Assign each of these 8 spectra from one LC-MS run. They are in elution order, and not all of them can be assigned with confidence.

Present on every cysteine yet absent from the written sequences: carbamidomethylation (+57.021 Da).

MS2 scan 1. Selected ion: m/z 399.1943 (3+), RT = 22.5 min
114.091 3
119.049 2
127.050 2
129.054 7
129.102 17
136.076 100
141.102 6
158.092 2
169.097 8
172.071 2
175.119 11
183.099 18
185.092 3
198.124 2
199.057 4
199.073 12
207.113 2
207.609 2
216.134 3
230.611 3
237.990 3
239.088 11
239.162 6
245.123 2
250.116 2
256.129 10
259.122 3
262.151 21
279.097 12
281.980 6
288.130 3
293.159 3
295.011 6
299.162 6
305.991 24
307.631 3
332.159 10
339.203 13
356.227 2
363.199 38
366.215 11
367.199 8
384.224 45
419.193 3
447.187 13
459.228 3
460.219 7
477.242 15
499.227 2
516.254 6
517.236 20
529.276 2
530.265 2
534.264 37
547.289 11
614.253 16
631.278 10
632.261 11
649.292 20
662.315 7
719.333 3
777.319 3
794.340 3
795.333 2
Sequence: KSPAYDGNTSR (very high)
Modifications: none | Order not shown by the fragments: K1-S2, P3-A4
Fragment ions:
114.091 3 unassigned
119.049 2 unassigned
127.050 2 unassigned
129.054 7 unassigned
129.102 17 unassigned
136.076 100 imm(Y)
141.102 6 internal PA-28
158.092 2 y1-17
169.097 8 internal PA
172.071 2 internal GN
175.119 11 y1
183.099 18 unassigned
185.092 3 internal SP
198.124 2 b2-18
199.057 4 unassigned
199.073 12 unassigned
207.113 2 unassigned
207.609 2 unassigned
216.134 3 b2
230.611 3 y4-17^2
237.990 3 unassigned
239.088 11 unassigned
239.162 6 unassigned
245.123 2 y2-17
250.116 2 unassigned
256.129 10 internal SPA
259.122 3 y5-17^2
262.151 21 y2
279.097 12 internal YD
281.980 6 unassigned
288.130 3 unassigned
293.159 3 unassigned
295.011 6 unassigned
299.162 6 unassigned
305.991 24 unassigned
307.631 3 unassigned
332.159 10 internal PAY
339.203 13 unassigned
356.227 2 a4
363.199 38 y3
366.215 11 b4-18
367.199 8 b4-17
384.224 45 b4
419.193 3 internal SPAY
447.187 13 internal PAYD
459.228 3 y4-18
460.219 7 y4-17
477.242 15 y4
499.227 2 unassigned
516.254 6 y5-18
517.236 20 y5-17
529.276 2 b5-18
530.265 2 b5-17
534.264 37 y5
547.289 11 b5
614.253 16 unassigned
631.278 10 y6-18
632.261 11 y6-17
649.292 20 y6
662.315 7 b6
719.333 3 b7
777.319 3 unassigned
794.340 3 y7-18
795.333 2 y7-17

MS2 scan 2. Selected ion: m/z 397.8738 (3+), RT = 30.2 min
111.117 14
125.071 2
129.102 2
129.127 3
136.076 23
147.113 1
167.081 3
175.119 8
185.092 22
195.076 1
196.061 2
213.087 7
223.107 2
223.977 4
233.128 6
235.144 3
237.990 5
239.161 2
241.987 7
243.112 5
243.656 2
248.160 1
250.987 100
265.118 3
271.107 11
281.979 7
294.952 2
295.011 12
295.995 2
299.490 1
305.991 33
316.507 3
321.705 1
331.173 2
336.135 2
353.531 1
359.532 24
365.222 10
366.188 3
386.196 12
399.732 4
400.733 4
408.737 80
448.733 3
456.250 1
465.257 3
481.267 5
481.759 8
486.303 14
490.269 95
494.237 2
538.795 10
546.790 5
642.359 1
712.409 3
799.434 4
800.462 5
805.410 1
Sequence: DPYSSRPLTR (very high)
Modifications: none | Species: Homo sapiens | Order not shown by the fragments: P7-T9
Fragment ions:
111.117 14 unassigned
125.071 2 unassigned
129.102 2 unassigned
129.127 3 unassigned
136.076 23 imm(Y)
147.113 1 unassigned
167.081 3 unassigned
175.119 8 y1
185.092 22 a2
195.076 1 b2-18
196.061 2 unassigned
213.087 7 b2
223.107 2 unassigned
223.977 4 unassigned
233.128 6 unassigned
235.144 3 y4-17^2
237.990 5 unassigned
239.161 2 unassigned
241.987 7 unassigned
243.112 5 unassigned
243.656 2 y4^2
248.160 1 unassigned
250.987 100 unassigned
265.118 3 unassigned
271.107 11 unassigned
281.979 7 unassigned
294.952 2 unassigned
295.011 12 unassigned
295.995 2 unassigned
299.490 1 unassigned
305.991 33 unassigned
316.507 3 unassigned
321.705 1 y5^2
331.173 2 internal SSR
336.135 2 unassigned
353.531 1 unassigned
359.532 24 y9^3
365.222 10 y6^2
366.188 3 unassigned
386.196 12 unassigned
399.732 4 y7-18^2
400.733 4 unassigned
408.737 80 y7^2
448.733 3 unassigned
456.250 1 unassigned
465.257 3 unassigned
481.267 5 y8-18^2
481.759 8 y8-17^2
486.303 14 y4
490.269 95 y8^2
494.237 2 internal YSSR
538.795 10 y9^2
546.790 5 unassigned
642.359 1 unassigned
712.409 3 y6-17
799.434 4 y7-17
800.462 5 unassigned
805.410 1 unassigned

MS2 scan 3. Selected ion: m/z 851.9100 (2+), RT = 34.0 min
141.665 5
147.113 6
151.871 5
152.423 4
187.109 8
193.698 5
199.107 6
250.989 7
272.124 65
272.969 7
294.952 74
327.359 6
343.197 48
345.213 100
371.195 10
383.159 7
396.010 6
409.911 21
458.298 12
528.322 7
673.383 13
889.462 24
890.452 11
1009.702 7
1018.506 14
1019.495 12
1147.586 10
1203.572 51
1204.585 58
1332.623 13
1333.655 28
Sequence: VGDVQ(+0.98)GQESESQLPTK (low) / VGDVQGQ(+0.98)ESESQLPTK (low)
The fragments leave the site open.
Species: Homo sapiens
Fragment ions, taking the likeliest candidate:
141.665 5 unassigned
147.113 6 y1
151.871 5 unassigned
152.423 4 unassigned
187.109 8 unassigned
193.698 5 unassigned
199.107 6 internal PT
250.989 7 unassigned
272.124 65 b3
272.969 7 unassigned
294.952 74 unassigned
327.359 6 unassigned
343.197 48 a4
345.213 100 y3
371.195 10 b4
383.159 7 unassigned
396.010 6 unassigned
409.911 21 unassigned
458.298 12 y4
528.322 7 unassigned
673.383 13 y6
889.462 24 y8
890.452 11 unassigned
1009.702 7 unassigned
1018.506 14 y9
1019.495 12 unassigned
1147.586 10 unassigned
1203.572 51 y11
1204.585 58 y11 isotope
1332.623 13 y12
1333.655 28 unassigned

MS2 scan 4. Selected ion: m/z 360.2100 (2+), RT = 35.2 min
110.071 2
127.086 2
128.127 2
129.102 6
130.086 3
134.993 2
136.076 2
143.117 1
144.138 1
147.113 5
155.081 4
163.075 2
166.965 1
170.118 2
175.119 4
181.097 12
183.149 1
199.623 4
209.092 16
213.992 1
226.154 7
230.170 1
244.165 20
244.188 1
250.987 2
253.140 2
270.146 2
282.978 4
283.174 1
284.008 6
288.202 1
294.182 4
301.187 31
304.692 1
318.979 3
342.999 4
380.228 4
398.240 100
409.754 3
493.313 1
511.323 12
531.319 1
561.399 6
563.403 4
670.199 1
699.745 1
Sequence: (-17.03)-QPLPGPK (high)
Modifications: cyclisation to pyroglutamate on the N-terminus | Order not shown by the fragments: none
Fragment ions:
110.071 2 unassigned
127.086 2 internal PG-28
128.127 2 unassigned
129.102 6 y1-18
130.086 3 y1-17
134.993 2 unassigned
136.076 2 unassigned
143.117 1 unassigned
144.138 1 unassigned
147.113 5 y1
155.081 4 internal PG
163.075 2 unassigned
166.965 1 unassigned
170.118 2 unassigned
175.119 4 unassigned
181.097 12 a2
183.149 1 unassigned
199.623 4 y4^2
209.092 16 b2
213.992 1 unassigned
226.154 7 y2-18
230.170 1 unassigned
244.165 20 y2
244.188 1 unassigned
250.987 2 unassigned
253.140 2 unassigned
270.146 2 unassigned
282.978 4 unassigned
283.174 1 y3-18
284.008 6 unassigned
288.202 1 unassigned
294.182 4 a3
301.187 31 y3
304.692 1 y6^2
318.979 3 unassigned
342.999 4 unassigned
380.228 4 y4-18
398.240 100 y4
409.754 3 unassigned
493.313 1 unassigned
511.323 12 y5
531.319 1 unassigned
561.399 6 unassigned
563.403 4 unassigned
670.199 1 unassigned
699.745 1 unassigned

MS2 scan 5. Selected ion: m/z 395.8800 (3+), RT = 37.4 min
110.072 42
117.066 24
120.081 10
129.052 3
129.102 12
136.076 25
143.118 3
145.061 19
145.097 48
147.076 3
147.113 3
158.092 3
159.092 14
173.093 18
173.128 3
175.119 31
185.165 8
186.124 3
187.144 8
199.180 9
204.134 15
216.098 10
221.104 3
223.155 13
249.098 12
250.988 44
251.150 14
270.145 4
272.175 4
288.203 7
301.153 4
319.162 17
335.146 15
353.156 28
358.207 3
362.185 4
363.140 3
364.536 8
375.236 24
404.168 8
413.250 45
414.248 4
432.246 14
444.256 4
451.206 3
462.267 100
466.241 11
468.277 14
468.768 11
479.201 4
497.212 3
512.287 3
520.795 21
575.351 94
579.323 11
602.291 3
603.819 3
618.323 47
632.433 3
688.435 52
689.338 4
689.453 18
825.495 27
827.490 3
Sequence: GSSQHILSSLR picked at isotope +1 (high)
Modifications: none | Species: Homo sapiens | Order not shown by the fragments: G1-S2, S3-Q4
Fragment ions:
110.072 42 imm(H)
117.066 24 a2
120.081 10 unassigned
129.052 3 unassigned
129.102 12 unassigned
136.076 25 unassigned
143.118 3 unassigned
145.061 19 b2
145.097 48 unassigned
147.076 3 unassigned
147.113 3 unassigned
158.092 3 y1-17
159.092 14 unassigned
173.093 18 unassigned
173.128 3 unassigned
175.119 31 y1
185.165 8 unassigned
186.124 3 unassigned
187.144 8 unassigned
199.180 9 unassigned
204.134 15 unassigned
216.098 10 internal SQ
221.104 3 unassigned
223.155 13 internal HI-28
249.098 12 unassigned
250.988 44 unassigned
251.150 14 internal HI
270.145 4 unassigned
272.175 4 unassigned
288.203 7 y2
301.153 4 unassigned
319.162 17 unassigned
335.146 15 internal SQH-18
353.156 28 internal SQH
358.207 3 y3-17
362.185 4 unassigned
363.140 3 unassigned
364.536 8 unassigned
375.236 24 y3
404.168 8 unassigned
413.250 45 y7^2
414.248 4 unassigned
432.246 14 unassigned
444.256 4 y4-18
451.206 3 unassigned
462.267 100 y4
466.241 11 internal SQHI
468.277 14 y8-18^2
468.768 11 y8-17^2
479.201 4 b5-18
497.212 3 b5
512.287 3 y9-17^2
520.795 21 y9^2
575.351 94 y5
579.323 11 unassigned
602.291 3 unassigned
603.819 3 unassigned
618.323 47 unassigned
632.433 3 unassigned
688.435 52 y6
689.338 4 unassigned
689.453 18 unassigned
825.495 27 y7
827.490 3 unassigned

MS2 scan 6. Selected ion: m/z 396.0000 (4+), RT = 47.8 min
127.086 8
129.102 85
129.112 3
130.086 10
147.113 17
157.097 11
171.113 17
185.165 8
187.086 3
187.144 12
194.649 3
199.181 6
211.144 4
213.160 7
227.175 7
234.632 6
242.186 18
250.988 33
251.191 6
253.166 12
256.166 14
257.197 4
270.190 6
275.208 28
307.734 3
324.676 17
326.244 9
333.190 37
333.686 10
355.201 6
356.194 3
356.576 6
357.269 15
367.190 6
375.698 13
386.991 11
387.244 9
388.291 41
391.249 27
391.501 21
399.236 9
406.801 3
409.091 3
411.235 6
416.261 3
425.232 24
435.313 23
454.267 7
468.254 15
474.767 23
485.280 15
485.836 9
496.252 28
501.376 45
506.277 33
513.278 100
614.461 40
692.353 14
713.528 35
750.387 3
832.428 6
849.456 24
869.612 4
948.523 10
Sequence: LRENPTGVVLLLKK picked at isotope +1 (high)
Modifications: none | Order not shown by the fragments: L1-R2
Fragment ions:
127.086 8 b2-17^2
129.102 85 y1-18
129.112 3 imm(R)
130.086 10 y1-17
147.113 17 y1
157.097 11 internal GV
171.113 17 unassigned
185.165 8 internal VL-28
187.086 3 unassigned
187.144 12 unassigned
194.649 3 y3^2
199.181 6 internal LL-28
211.144 4 unassigned
213.160 7 internal VL
227.175 7 internal LL
234.632 6 unassigned
242.186 18 internal LK
250.988 33 unassigned
251.191 6 y4^2
253.166 12 b2-17
256.166 14 internal GVV
257.197 4 y2-18
270.190 6 b2
275.208 28 y2
307.734 3 y5^2
324.676 17 unassigned
326.244 9 internal VLL
333.190 37 unassigned
333.686 10 unassigned
355.201 6 unassigned
356.194 3 b6^2
356.576 6 y10^3
357.269 15 y6^2
367.190 6 unassigned
375.698 13 b7-18^2
386.991 11 unassigned
387.244 9 unassigned
388.291 41 y3
391.249 27 prec-18^4
391.501 21 prec-17^4
399.236 9 b3
406.801 3 y7^2
409.091 3 unassigned
411.235 6 unassigned
416.261 3 unassigned
425.232 24 b8-18^2
435.313 23 y8^2
454.267 7 internal PTGVV
468.254 15 unassigned
474.767 23 b9-18^2
485.280 15 a4
485.836 9 y9^2
496.252 28 b4-17
501.376 45 y4
506.277 33 unassigned
513.278 100 b4
614.461 40 y5
692.353 14 unassigned
713.528 35 y6
750.387 3 b7-18
832.428 6 unassigned
849.456 24 b8-18
869.612 4 y8
948.523 10 b9-18

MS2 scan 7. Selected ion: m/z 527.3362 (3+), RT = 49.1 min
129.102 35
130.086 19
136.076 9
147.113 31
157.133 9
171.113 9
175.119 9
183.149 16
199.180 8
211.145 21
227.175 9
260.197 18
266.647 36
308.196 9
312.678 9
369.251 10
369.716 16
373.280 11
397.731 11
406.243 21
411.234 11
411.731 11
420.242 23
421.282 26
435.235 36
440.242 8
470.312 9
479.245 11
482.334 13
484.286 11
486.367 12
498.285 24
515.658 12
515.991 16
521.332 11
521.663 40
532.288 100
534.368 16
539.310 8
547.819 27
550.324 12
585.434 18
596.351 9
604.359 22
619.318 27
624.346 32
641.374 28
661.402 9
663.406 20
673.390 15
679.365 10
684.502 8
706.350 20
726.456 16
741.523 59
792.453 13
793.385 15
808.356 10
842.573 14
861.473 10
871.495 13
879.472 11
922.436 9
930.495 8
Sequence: KLRENPTGVVLLLK (very high)
Modifications: none | Order not shown by the fragments: L2-N5
Fragment ions:
129.102 35 y1-18
130.086 19 y1-17
136.076 9 unassigned
147.113 31 y1
157.133 9 unassigned
171.113 9 unassigned
175.119 9 unassigned
183.149 16 unassigned
199.180 8 internal LL-28
211.145 21 unassigned
227.175 9 internal LL
260.197 18 y2
266.647 36 unassigned
308.196 9 unassigned
312.678 9 b5-17^2
369.251 10 internal GVVL
369.716 16 b6^2
373.280 11 y3
397.731 11 unassigned
406.243 21 unassigned
411.234 11 b7-18^2
411.731 11 b7-17^2
420.242 23 b7^2
421.282 26 unassigned
435.235 36 unassigned
440.242 8 b8-17^2
470.312 9 y9^2
479.245 11 unassigned
482.334 13 unassigned
484.286 11 unassigned
486.367 12 y4
498.285 24 b9^2
515.658 12 unassigned
515.991 16 unassigned
521.332 11 prec-18^3
521.663 40 prec-17^3
532.288 100 unassigned
534.368 16 unassigned
539.310 8 b10-17^2
547.819 27 b10^2
550.324 12 unassigned
585.434 18 y5
596.351 9 unassigned
604.359 22 b11^2
619.318 27 unassigned
624.346 32 b5-17
641.374 28 b5
661.402 9 y12-17^2
663.406 20 unassigned
673.390 15 unassigned
679.365 10 unassigned
684.502 8 y6
706.350 20 unassigned
726.456 16 y13^2
741.523 59 y7
792.453 13 unassigned
793.385 15 unassigned
808.356 10 unassigned
842.573 14 y8
861.473 10 unassigned
871.495 13 unassigned
879.472 11 b8-17
922.436 9 unassigned
930.495 8 unassigned

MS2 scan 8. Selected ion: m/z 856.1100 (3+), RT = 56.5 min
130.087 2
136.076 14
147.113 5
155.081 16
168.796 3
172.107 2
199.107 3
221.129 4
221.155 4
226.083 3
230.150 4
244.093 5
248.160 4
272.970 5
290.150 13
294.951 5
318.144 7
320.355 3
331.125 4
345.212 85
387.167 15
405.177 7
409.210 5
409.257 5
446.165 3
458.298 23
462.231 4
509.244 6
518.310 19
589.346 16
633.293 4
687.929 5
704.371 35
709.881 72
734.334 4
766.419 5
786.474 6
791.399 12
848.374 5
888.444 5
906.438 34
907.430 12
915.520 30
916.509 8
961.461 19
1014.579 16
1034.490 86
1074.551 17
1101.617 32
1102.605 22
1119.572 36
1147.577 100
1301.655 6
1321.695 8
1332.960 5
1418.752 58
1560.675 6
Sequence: RFTIADSDQLPGYSVETNILPTK picked at isotope +1 (high)
Modifications: none | Order not shown by the fragments: R1-I4, T17-I19
Fragment ions:
130.087 2 y1-17
136.076 14 imm(Y)
147.113 5 y1
155.081 16 internal PG
168.796 3 unassigned
172.107 2 unassigned
199.107 3 internal PT
221.129 4 unassigned
221.155 4 unassigned
226.083 3 unassigned
230.150 4 y2-18
244.093 5 internal DQ
248.160 4 y2
272.970 5 unassigned
290.150 13 unassigned
294.951 5 unassigned
318.144 7 internal PGY
320.355 3 unassigned
331.125 4 internal SDQ
345.212 85 y3
387.167 15 unassigned
405.177 7 internal PGYS
409.210 5 unassigned
409.257 5 unassigned
446.165 3 unassigned
458.298 23 y4
462.231 4 unassigned
509.244 6 unassigned
518.310 19 b4
589.346 16 b5
633.293 4 unassigned
687.929 5 unassigned
704.371 35 b6
709.881 72 y13^2
734.334 4 unassigned
766.419 5 y14^2
786.474 6 y7
791.399 12 b7
848.374 5 unassigned
888.444 5 unassigned
906.438 34 b8
907.430 12 unassigned
915.520 30 y8
916.509 8 unassigned
961.461 19 unassigned
1014.579 16 y9
1034.490 86 b9
1074.551 17 unassigned
1101.617 32 y10
1102.605 22 unassigned
1119.572 36 a10
1147.577 100 b10
1301.655 6 b12
1321.695 8 y12
1332.960 5 unassigned
1418.752 58 y13
1560.675 6 unassigned

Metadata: The sample analysed here came from Homo sapiens. Enzymatic digestion was performed using trypsin. Frag. method: HCD.